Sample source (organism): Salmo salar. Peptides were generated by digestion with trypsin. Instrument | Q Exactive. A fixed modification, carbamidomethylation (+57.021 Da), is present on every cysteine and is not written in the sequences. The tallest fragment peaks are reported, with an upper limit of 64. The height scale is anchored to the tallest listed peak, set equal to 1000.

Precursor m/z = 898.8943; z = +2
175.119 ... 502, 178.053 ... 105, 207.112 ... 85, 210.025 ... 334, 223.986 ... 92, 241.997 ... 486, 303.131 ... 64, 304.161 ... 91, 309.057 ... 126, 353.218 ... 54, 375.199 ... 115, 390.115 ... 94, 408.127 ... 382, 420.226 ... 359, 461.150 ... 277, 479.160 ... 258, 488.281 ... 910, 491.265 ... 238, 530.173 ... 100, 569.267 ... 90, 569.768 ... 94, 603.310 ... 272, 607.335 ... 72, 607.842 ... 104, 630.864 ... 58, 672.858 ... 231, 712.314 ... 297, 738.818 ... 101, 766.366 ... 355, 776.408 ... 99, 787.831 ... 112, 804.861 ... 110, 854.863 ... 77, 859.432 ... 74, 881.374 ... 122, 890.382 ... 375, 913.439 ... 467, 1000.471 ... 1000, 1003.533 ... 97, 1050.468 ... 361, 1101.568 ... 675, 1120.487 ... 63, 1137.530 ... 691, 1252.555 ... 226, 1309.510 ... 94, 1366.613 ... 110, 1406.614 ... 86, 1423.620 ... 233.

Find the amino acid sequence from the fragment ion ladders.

Since the precursor at m/z 898.8943 has charge 2+, its neutral mass is 1795.774 Da.

The y ions, taken from the C-terminus, build up from water plus a proton (19.018):
y1 175.119: +156.101 = R
y2 304.161: +129.042 = E
y3 375.199: +71.038 = A
y4 488.281: +113.082 = L/I
y5 603.310: +115.029 = D
y6 766.366: +163.056 = Y
y7 913.439: +147.073 = F
y8 1000.471: +87.032 = S
y9 1137.530: +137.059 = H
y10 1252.555: +115.025 = D
y11 1366.613: +114.058 = N
y12 1423.620: +57.007 = G
Whole peptide (MH+) minus the last y ion: 373.16 = unidentified residues

Beginning at a proton (1.007), read the b ions from the N-terminus:
b? 303.131: +302.124 = unidentified residues
b? 1309.510: +1006.379 = unidentified residues

Given the precursor mass, the b ion at 303.131 and the y ion at 1423.620 break bonds that are 71.04 apart: A

Sequence with mass gaps: [302.124 Da]AGNDHSFYDLAER. I and L are not distinguished.

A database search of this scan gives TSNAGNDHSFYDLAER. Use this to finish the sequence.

TSN weighs 302.123, for the gap of 302.124.
Calculated mass 1795.776 Da; observed 1795.774 Da.

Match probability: 0.99
Peak identities: 175.12 y1+; 303.13 b3+; 304.16 y2+; 375.20 y3+; 488.28 y4+; 569.27 y9++; 569.77 y9++ M+1; 603.31 y5+; 712.31 y12++; 766.37 y6+; 804.86 y14++; 890.38 precursor-NH3++; 913.44 y7+; 1000.47 y8+; 1137.53 y9+; 1252.56 y10+; 1309.51 b12+; 1366.61 y11+; 1423.62 y12+